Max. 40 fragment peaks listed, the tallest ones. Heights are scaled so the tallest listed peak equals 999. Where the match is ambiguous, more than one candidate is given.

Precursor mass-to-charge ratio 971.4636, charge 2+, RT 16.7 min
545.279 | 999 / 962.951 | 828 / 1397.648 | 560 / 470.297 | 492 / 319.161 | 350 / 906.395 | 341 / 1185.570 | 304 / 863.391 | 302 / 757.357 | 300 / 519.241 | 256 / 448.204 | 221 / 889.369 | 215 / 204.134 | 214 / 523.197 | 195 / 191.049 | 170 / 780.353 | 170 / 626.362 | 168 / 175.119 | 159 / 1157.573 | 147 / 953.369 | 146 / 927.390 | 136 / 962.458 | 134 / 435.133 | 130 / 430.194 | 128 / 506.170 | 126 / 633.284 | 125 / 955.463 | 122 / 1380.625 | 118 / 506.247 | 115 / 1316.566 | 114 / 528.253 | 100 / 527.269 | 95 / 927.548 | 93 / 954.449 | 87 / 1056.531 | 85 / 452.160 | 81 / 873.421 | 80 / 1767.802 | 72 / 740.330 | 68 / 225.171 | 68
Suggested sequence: RLVAGEMGQNEPDQGGQR
Estimated probability: 0.90
Other possibilities: n/a
PTMs: none
Molecular formula: C77H128N28O29S
Organism: Homo sapiens
Peak annotations: 175.12: y1, 528.25: y5-NH3, 545.28: y5, 626.36: b6, 740.33: y7-NH3, 757.36: y7, 962.46: precursor-H2O++, 962.95: precursor-NH3++, 1056.53: b10, 1157.57: a11, 1185.57: b11, 1316.57: y12, 1380.63: b13-NH3, 1397.65: b13, 1767.80: b17

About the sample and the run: The biological material was derived from Homo sapiens. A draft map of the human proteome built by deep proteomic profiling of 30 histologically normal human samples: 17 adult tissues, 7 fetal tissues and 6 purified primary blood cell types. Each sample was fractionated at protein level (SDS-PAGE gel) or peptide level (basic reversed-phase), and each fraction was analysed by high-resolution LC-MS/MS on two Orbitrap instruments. Conditions of this sample: clinical group: histologically normal; time: adult; material: monocytes; extract: basic reversed-phase peptide fractionation; method: basic reversed-phase fractionation, LTQ Orbitrap Elite; fraction: 26. The method of fragmentation was HCD.